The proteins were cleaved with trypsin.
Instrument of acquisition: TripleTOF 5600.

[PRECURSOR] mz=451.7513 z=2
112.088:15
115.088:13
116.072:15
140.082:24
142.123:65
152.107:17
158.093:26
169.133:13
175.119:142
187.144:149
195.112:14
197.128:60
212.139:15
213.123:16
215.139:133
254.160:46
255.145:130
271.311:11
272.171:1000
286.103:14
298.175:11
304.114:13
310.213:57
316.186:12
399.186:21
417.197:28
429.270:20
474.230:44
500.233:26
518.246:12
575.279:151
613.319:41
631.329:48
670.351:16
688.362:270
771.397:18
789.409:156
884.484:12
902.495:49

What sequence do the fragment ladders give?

At charge 2+, a precursor m/z of 451.7513 gives a neutral mass of 901.488 Da.

y series (read from the C-terminus; start 19.018, water plus a proton):
y1 175.119: +156.101 = R
y2 272.171: +97.052 = P
y4 474.230: +202.059 = a gap, perhaps A + M, or C + V, or D + S
y5 575.279: +101.049 = T
y6 688.362: +113.083 = L/I
y7 789.409: +101.047 = T
Spacing between the final y ion and MH+: 113.09 = L/I

Start at 1.007 (a proton) and follow the b series from the N-terminus:
b2 215.139: +214.132 = a gap, perhaps L/I + T
b4 429.270: +214.131 = a gap, perhaps L/I + T
b6 631.329: +202.059 = a gap, perhaps A + M, or C + V, or D + S
Final b -> MH+ less water: 253.16 = a gap, perhaps P + R

Result: LTLT(202.059 Da)PR, incomplete where a mass is shown. L stands for leucine or isoleucine, which have the same mass.

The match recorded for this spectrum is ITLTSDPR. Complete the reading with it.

SD accounts for the 202.059 gap (calc. 202.059).
Whole peptide: calculated 901.487 Da, measured 901.488.

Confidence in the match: confident
What each peak is: y2 = 272.171; y6 = 688.362; y7 = 789.409; y5 = 575.279; a2 = 187.144; y1 = 175.119; b2 = 215.139; y2-NH3 = 255.145; b2-H2O = 197.128; b3-H2O = 310.213; parent = 902.495; b6 = 631.329; y2-H2O = 254.160; y4 = 474.230; b6-H2O = 613.319; int LTSD = 417.197; y1-NH3 = 158.093; b4 = 429.270; y7-H2O = 771.397; y6-H2O = 670.351; Imm-R-NH3 = 112.088; int TSD-H2O = 286.103; int TSD = 304.114; int TLT = 316.186; int TLT-H2O = 298.175